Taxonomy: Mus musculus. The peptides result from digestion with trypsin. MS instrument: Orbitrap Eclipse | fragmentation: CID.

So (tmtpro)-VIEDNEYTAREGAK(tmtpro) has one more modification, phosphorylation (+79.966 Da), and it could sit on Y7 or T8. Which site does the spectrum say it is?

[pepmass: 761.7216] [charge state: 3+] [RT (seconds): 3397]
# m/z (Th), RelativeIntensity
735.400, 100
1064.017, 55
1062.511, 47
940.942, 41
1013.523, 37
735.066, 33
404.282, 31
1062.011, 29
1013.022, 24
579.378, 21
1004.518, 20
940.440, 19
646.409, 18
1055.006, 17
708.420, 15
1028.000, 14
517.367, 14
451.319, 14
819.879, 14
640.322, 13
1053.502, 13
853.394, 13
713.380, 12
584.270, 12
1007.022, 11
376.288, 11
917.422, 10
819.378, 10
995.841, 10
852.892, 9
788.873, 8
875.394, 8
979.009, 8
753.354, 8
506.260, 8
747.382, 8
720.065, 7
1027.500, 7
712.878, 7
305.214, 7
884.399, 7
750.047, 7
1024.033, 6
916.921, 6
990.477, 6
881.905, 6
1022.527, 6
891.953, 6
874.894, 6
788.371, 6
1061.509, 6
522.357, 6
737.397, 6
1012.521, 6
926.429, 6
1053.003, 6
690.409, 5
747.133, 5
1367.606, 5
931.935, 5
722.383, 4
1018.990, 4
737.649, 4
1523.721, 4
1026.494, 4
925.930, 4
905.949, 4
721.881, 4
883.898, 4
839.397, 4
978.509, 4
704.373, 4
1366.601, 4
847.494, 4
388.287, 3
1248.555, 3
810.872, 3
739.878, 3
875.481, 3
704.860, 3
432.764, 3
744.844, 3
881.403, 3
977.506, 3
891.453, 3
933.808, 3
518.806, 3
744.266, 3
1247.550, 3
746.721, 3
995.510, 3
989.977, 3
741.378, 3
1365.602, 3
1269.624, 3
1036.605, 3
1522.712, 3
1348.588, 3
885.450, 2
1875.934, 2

Judged by y7++ at 518.806, y7 at 1036.605 and b7 at 1247.550, the fit is to Y7 and not to T8. (tmtpro)-VIEDNEY(ph)TAREGAK(tmtpro), modified at Y7.

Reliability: very strong
Assigned peaks: cleaved tag at 305.214 | a1 at 376.288 | b1 at 404.282 | y5++ at 432.764 | y1 at 451.319 | b2 at 517.367 | y7++ at 518.806 | y2 at 522.357 | y3 at 579.378 | y8++ at 640.322 | b3 at 646.409 | y4-H2O at 690.409 | y4 at 708.420 | y10-NH3++ at 753.354 | b10++ at 788.371 | b10++ isotope at 788.873 | y11-NH3++ at 810.872 | y11++ at 819.378 | y11++ isotope at 819.879 | y5-NH3 at 847.494 | b11++ at 852.892 | b11++ isotope at 853.394 | y12-H2O++ at 874.894 | y12-NH3++ at 875.394 | b5 at 875.481 | b12++ at 881.403 | b12++ isotope at 881.905 | y12++ at 883.898 | y12++ isotope at 884.399 | b13++ at 916.921 | b13++ isotope at 917.422 | y13-NH3++ at 931.935 | y13++ at 940.440 | y13++ isotope at 940.942 | b6 at 1004.518 | y7 at 1036.605 | b7 at 1247.550 | b7 isotope at 1248.555 | b8 at 1348.588 | y10 at 1522.712 | y10 isotope at 1523.721